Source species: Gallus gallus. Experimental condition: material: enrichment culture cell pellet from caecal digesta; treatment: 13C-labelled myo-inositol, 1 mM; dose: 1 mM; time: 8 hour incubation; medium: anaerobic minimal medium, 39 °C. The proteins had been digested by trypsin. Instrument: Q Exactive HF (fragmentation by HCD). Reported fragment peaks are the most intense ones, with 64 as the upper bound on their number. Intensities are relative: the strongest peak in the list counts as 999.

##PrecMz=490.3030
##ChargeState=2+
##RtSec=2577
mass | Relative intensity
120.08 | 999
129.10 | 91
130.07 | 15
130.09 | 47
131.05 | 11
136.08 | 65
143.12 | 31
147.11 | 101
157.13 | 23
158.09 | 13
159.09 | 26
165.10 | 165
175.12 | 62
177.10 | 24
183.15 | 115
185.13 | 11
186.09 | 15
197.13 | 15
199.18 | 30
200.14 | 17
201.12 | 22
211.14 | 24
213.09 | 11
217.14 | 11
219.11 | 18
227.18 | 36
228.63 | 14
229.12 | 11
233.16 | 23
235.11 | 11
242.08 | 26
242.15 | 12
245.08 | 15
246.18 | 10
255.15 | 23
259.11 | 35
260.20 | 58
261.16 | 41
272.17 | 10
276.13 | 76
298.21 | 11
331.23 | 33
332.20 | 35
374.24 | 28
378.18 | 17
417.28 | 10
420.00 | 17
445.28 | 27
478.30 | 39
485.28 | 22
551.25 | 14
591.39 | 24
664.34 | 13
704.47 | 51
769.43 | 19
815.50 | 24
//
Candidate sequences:
- FQLLFALK	99%
Modified residues: none | Molecular formula: C50H78N10O10 | Calculated monoisotopic mass: 978.5902 Da | Mass error: +1.2 ppm | Share of listed intensity explained: 69% | Source protein: Tudor-interacting repair regulator protein (NUDT16L1, Q9IAY5) | Organism: Gallus gallus | Order not fixed by the main ion series: F1-Q2
Marked peaks:
147.11 → y1
260.20 → y2
331.23 → y3
478.30 → y4
591.39 → y5
704.47 → y6
276.13 → b2
129.10 → y1-H2O
130.09 → y1-NH3
815.50 → y7-NH3
259.11 → b2-NH3
485.28 → b4-NH3
157.13 → internal AL-CO
185.13 → internal AL
199.18 → internal LL-CO
219.11 → internal FA
227.18 → internal LL
233.16 → internal LF-CO
242.15 → internal QL
261.16 → internal LF
332.20 → internal LFA
374.24 → internal LLF
445.28 → internal LLFA
120.08 → imm F